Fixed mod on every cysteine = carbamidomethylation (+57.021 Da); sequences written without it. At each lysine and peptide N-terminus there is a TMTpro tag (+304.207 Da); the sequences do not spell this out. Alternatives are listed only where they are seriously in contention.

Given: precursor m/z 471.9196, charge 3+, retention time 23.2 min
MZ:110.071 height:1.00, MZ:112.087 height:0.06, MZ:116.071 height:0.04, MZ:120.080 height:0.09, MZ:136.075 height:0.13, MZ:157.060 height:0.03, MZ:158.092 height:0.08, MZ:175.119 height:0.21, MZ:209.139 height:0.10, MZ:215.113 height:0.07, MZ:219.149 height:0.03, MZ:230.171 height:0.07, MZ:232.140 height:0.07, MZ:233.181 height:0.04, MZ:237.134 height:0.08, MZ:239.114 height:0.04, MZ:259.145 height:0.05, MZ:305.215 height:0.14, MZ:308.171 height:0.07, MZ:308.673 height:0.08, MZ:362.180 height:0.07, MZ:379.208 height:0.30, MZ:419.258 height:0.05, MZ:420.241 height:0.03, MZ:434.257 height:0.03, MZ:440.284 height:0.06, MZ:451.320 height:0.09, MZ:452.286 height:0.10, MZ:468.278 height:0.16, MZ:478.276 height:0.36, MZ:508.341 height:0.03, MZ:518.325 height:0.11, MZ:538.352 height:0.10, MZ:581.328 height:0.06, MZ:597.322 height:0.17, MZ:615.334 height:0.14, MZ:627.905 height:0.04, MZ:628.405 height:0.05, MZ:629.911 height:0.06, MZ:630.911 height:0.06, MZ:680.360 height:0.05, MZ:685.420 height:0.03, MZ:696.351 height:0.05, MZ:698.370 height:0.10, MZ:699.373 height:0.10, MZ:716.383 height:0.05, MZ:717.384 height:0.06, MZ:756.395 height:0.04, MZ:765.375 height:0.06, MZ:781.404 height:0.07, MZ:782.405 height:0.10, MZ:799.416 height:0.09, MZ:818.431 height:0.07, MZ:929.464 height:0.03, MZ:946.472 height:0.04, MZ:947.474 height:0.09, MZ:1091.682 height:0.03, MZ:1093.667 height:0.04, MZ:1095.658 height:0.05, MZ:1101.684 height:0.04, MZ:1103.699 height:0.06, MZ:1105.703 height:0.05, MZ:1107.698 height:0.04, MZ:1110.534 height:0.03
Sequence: YETTHVFGR, probability 99%
Monoisotopic mass: 1412.7373 Da
Error: -0.2 ppm
Cleavages seen: 8 of 8
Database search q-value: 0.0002
Residues the ladder does not order: none
Ion assignments: y1 (175.119), y2 (232.140), y3 (379.208), y4 (478.276), y5 (615.334), y5++ (308.171), y6 (716.383), y8 (946.472), b1 (468.278), b2 (597.322), b3 (698.370), b4 (799.416), y1-NH3 (158.092), y2-NH3 (215.113), y3-NH3 (362.180), b3-H2O (680.360), b4-H2O (781.404), a1 (440.284), HV-CO internal (209.139), HV internal (237.134), TH internal (239.114), immonium H (110.071), immonium R-NH3 (112.087), immonium F (120.080), immonium Y (136.075), tag ion (305.215)

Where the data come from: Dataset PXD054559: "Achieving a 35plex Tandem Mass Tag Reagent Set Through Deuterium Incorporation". Organism of origin: Homo sapiens. Protease for the digest: trypsin. Precursors were fragmented using HCD.